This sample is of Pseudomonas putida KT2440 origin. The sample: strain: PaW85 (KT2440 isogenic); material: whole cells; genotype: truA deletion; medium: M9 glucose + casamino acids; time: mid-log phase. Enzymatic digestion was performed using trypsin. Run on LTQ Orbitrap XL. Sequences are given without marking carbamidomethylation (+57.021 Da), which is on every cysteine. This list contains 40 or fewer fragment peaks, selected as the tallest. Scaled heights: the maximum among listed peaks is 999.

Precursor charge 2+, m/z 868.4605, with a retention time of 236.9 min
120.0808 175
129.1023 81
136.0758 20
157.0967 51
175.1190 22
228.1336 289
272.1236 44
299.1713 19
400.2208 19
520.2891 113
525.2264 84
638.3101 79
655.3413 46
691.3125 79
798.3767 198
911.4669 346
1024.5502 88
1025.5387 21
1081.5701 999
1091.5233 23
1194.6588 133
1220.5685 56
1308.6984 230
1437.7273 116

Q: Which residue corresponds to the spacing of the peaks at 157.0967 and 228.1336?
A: Gap 71.0369: alanine (A), residue mass 71.0371.

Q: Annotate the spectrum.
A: 175.12 = y1 +R, 520.29 = y4 +TLM, 798.38 = y6 +YD, 911.47 = y7 +I, 1024.55 = y8 +I, 1081.57 = y9 +G, 1194.66 = y10 +I, 1308.70 = y11 +N, 1437.73 = y12 +E, 157.10 = b2 +GV, 228.13 = b3 +A, 299.17 = b4 +A, 655.34 = b7 +ENI, 525.23 = b6-17, 638.31 = b7-17, 129.10 = a2, 272.12 = AAE internal, 136.08 = immonium Y

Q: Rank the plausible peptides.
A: GVAAENIGIIYDTLMR (high)

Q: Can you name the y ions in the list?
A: y1, y4, y6, y7, y8, y9, y10, y11 and y12.